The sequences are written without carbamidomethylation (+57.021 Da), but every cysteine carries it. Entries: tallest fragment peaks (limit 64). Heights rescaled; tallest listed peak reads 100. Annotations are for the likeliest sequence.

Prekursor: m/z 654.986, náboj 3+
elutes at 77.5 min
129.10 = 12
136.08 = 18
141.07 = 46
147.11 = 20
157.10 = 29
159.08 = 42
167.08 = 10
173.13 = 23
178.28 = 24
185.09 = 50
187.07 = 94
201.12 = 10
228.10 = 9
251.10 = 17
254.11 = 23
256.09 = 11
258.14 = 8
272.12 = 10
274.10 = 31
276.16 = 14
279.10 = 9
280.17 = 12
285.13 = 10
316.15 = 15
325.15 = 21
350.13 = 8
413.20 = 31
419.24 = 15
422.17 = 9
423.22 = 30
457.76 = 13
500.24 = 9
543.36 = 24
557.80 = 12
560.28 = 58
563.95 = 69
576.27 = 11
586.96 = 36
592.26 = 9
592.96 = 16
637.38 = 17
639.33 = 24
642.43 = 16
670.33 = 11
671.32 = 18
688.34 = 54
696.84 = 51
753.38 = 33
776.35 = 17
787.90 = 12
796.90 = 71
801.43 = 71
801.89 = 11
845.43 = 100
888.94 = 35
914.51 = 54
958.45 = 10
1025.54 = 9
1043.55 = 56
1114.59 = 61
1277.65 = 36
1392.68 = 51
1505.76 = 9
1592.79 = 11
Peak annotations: 129.10 (y(1)-H2O), 136.08 (Y immonium), 147.11 (y(1)), 157.10 (internal SP-CO), 159.08 (a(2)), 167.08 (internal SP-H2O), 173.13 (internal SI-CO), 185.09 (internal SP), 187.07 (b(2)), 201.12 (internal SI), 251.10 (internal DY-CO), 254.11 (internal SPS-H2O), 256.09 (b(3)-H2O), 258.14 (y(2)-H2O), 272.12 (internal SPS), 274.10 (b(3)), 276.16 (y(2)), 279.10 (internal DY), 285.13 (internal HF), 316.15 (internal SID), 350.13 (internal DYA), 413.20 (internal PSID), 423.22 (y(3)), 457.76 (y(7)^2), 557.80 (y(9)^2), 560.28 (y(4)), 563.95 (y(14)^3), 576.27 (internal PSIDY), 592.96 (y(15)^3), 639.33 (y(10)^2), 670.33 (y(5)-H2O), 671.32 (y(5)-NH3), 688.34 (y(5)), 696.84 (y(11)^2), 753.38 (y(12)^2), 787.90 (y(13)-H2O^2), 796.90 (y(13)^2), 801.43 (y(6)), 845.43 (y(14)^2), 888.94 (y(15)^2), 914.51 (y(7)), 1025.54 (y(8)-H2O), 1043.55 (y(8)), 1114.59 (y(9)), 1277.65 (y(10)), 1392.68 (y(11)), 1505.76 (y(12)), 1592.79 (y(13))
Putative IDs:
* ADSPSIDYAELLQHFEK (confidence 0.99)
Chemical formula: C88H131N21O30
Share of listed intensity explained: 84%
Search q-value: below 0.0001
Organism: Homo sapiens
Neutral mass: 1961.936 Da

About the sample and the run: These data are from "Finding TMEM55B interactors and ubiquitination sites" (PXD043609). The sample originates from Homo sapiens. Conditions of this sample: strain: U2OS; material: cells; genotype: overexpression of TMEM55B-GFP; extract: GFP immunoprecipitation, gel bands. Enzymatic digestion was performed using trypsin. Spectra from Orbitrap Fusion Lumos, fragmentation method HCD.